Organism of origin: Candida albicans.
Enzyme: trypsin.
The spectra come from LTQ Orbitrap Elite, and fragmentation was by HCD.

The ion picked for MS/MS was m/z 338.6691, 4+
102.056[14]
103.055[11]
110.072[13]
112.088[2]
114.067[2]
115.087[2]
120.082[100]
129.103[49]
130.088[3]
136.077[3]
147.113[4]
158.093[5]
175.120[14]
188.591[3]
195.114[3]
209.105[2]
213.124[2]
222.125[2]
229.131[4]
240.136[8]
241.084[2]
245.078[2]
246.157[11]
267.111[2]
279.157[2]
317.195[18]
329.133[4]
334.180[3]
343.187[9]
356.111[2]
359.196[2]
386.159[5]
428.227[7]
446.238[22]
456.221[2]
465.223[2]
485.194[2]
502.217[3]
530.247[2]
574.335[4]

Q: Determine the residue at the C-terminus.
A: Arginine (R)

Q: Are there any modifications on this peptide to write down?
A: None.

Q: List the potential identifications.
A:
  FKEEDEKEAAR [0.99]

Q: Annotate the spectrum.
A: 102.056 is imm E, 112.088 is imm R-NH3, 120.082 is imm F, 158.093 is y1-NH3, 175.120 is y1, 229.131 is y2-NH3, 245.078 is int ED, 246.157 is y2, 279.157 is y5-NH3^2, 317.195 is y3, 343.187 is y6-H2O^2, 428.227 is y4-H2O, 446.238 is y4, 465.223 is y8-H2O^2, 502.217 is int KEED, 574.335 is y5

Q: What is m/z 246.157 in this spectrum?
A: The signal at m/z 246.157 is annotated y2: the last 2 residues (AR), charge 1+.

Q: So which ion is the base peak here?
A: That's imm F at m/z 120.082, in other words the immonium ion of phenylalanine.